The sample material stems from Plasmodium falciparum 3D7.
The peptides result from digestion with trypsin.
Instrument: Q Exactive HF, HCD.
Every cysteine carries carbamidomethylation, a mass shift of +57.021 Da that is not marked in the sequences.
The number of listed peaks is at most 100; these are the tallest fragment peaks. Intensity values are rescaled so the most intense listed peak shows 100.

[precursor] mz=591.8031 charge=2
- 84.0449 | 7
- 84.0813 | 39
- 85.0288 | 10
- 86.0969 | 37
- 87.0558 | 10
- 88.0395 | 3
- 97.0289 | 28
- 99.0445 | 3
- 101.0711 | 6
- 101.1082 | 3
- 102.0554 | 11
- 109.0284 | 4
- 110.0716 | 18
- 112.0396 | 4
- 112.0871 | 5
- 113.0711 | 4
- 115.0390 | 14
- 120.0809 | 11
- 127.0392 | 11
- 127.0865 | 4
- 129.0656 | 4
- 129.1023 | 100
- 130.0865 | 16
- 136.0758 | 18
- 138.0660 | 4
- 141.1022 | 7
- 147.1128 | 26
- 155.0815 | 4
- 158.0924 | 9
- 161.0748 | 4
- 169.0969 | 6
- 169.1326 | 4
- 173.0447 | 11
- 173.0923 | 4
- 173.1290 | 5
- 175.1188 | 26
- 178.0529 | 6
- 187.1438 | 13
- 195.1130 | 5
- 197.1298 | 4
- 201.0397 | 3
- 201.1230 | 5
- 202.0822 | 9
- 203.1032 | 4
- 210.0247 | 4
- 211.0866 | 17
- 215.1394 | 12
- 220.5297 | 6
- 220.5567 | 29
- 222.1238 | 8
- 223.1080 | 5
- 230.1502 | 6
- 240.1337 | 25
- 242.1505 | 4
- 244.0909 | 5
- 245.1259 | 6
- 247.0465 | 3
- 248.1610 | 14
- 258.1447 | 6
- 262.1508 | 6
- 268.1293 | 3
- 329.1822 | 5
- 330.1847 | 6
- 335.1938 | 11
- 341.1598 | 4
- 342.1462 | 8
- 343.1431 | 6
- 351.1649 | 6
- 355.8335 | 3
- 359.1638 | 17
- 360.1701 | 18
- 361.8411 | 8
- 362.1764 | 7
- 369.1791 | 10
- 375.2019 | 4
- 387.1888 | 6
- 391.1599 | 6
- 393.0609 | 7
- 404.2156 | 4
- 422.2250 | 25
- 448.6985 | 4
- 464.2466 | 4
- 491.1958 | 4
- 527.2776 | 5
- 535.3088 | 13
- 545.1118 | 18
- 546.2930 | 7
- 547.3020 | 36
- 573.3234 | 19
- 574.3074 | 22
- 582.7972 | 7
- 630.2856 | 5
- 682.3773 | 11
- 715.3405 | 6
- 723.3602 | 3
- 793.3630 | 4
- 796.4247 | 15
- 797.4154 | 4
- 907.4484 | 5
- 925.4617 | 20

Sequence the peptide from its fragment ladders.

The precursor sits at m/z 591.8031 with charge 2+, so the neutral mass is 1181.592 Da.

From a start of water plus a proton (19.018), the y ions read from the C-terminal end:
y1 147.1128: +128.0950 = K
y2 248.1610: +101.0482 = T
y3 335.1938: +87.0328 = S
y4 422.2250: +87.0312 = S
y5 535.3088: +113.0838 = L/I
y6 682.3773: +147.0685 = F
y7 796.4247: +114.0474 = N
y8 925.4617: +129.0370 = E
Final y -> MH+: 257.14 = possibly E + K, or R + T (order not shown)

Here is the b series, read from the N-terminus and starting from a proton (1.007):
b2 258.1447: +257.1374 = possibly E + K, or R + T (order not shown)
b3 387.1888: +129.0441 = E

What the steps support is {257.1374}ENFLSSTK; they leave the rest open. I and L are not distinguished.

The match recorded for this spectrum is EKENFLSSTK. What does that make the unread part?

EK accounts for the 257.1374 gap (calc. 257.138).
Total: 1181.593 Da calculated, 1181.592 Da from the precursor.

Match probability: 99%
Fragment ions: 84.04 E-H2O immonium; 84.08 K-NH3 immonium; 86.10 L/I immonium; 87.06 N immonium; 101.11 K immonium; 102.06 a1; 120.08 F immonium; 129.10 y1-H2O; 130.09 y1-NH3; 147.11 y1; 230.15 a2; 240.13 b2-H2O; 248.16 y2; 258.14 b2; 335.19 y3; 369.18 b3-H2O; 375.20 NFL internal; 387.19 b3; 391.16 ENF internal; 404.22 y4-H2O; 422.23 y4; 527.28 y9(2+); 535.31 y5; 582.80 prec-H2O(2+); 630.29 b5-H2O; 682.38 y6; 796.42 y7; 907.45 y8-H2O; 925.46 y8